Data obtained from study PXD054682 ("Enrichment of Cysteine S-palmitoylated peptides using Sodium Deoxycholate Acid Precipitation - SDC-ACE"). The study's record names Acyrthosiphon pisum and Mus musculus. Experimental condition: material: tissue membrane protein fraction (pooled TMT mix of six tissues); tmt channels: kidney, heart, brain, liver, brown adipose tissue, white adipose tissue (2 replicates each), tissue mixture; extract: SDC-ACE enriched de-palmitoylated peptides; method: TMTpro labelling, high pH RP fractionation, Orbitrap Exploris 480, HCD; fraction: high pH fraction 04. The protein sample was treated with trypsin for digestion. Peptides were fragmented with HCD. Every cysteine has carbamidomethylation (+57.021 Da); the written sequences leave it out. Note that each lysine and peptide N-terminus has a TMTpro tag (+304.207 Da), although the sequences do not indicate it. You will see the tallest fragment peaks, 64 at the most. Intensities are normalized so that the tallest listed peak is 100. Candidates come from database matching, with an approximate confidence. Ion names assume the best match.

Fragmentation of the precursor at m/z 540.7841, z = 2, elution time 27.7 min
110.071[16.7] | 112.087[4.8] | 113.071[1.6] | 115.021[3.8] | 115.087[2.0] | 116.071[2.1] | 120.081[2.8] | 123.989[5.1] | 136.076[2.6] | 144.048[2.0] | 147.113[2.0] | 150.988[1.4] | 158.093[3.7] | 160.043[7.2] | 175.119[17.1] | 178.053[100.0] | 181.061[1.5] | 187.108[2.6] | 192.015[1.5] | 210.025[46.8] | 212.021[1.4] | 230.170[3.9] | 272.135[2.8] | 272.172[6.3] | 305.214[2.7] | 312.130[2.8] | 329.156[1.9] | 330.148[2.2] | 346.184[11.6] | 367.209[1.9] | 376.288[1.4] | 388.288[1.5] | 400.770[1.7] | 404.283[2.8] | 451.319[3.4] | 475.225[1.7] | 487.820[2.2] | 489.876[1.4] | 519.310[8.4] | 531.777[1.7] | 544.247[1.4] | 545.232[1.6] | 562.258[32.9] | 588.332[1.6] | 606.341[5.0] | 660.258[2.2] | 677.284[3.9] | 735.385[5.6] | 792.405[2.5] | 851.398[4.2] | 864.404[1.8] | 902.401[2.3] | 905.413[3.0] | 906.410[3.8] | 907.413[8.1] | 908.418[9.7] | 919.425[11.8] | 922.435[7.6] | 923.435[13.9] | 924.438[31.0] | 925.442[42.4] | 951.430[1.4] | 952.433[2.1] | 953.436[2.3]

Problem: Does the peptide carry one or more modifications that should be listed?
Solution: No modification to report.

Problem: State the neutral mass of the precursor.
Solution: The neutral mass is 1079.554 Da, from (m/z − 1.00728) × 2.

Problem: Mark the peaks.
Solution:
- 112.087: imm(R-NH3)
- 158.093: y1-NH3
- 175.119: y1
- 305.214: whole tag
- 329.156: y3-NH3
- 346.184: y3
- 376.288: a1
- 404.283: b1
- 475.225: y4
- 519.310: b2
- 531.777: parent-H2O++
- 544.247: y5-H2O
- 545.232: y5-NH3
- 562.258: y5
- 588.332: b3-H2O
- 606.341: b3
- 660.258: y6-NH3
- 677.284: y6
- 735.385: b4

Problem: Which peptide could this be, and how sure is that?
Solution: VDSENGR, good, 95%

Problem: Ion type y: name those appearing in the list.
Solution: y1, y3, y4, y5 and y6.

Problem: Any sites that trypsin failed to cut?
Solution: Count: 0.

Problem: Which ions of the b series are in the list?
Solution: b1, b2, b3 and b4.